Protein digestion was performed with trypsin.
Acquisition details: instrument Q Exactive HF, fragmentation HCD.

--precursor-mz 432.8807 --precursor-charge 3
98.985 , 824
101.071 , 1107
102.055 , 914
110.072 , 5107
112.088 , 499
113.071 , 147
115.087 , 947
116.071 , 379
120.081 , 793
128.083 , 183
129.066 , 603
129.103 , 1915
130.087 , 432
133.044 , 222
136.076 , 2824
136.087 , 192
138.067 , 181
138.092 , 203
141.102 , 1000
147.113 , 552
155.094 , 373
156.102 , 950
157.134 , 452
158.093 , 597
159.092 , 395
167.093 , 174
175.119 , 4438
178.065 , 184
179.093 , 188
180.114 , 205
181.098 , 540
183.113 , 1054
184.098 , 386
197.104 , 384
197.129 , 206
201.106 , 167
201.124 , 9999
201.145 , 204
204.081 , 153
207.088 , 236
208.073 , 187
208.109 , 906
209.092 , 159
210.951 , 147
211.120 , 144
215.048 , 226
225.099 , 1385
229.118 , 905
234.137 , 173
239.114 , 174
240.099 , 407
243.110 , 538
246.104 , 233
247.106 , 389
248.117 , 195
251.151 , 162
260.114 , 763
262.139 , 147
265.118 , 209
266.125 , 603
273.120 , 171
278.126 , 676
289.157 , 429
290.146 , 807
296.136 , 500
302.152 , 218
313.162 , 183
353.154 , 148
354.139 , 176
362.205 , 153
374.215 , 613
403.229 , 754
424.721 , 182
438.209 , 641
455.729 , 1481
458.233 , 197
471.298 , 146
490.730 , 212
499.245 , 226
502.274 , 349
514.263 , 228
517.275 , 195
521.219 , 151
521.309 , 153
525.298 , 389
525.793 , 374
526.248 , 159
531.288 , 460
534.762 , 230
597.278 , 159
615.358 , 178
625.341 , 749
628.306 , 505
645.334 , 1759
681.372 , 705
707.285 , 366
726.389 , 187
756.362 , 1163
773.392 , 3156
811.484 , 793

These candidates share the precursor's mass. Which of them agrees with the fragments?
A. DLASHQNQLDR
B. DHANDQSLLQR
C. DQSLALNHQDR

(A)
The b and y ions that match come to 10 for A, 1 for B and 2 for C.

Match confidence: 99%
Labelled peaks: 101.071 imm(Q); 110.072 imm(H); 112.088 imm(R-17); 158.093 y1-17; 175.119 y1; 197.104 int SH-28; 201.124 a2; 207.088 int SH-18; 225.099 int SH; 229.118 b2; 243.110 int QN; 266.125 int HQ; 273.120 y2-17; 278.126 int ASH-18; 290.146 y2; 296.136 int ASH; 353.154 int SHQ; 403.229 y3; 455.729 y7^2; 490.730 y8-17^2; 499.245 y8^2; 514.263 y4-17; 526.248 y9-17^2; 531.288 y4; 534.762 y9^2; 628.306 y5-17; 645.334 y5; 756.362 y6-17; 773.392 y6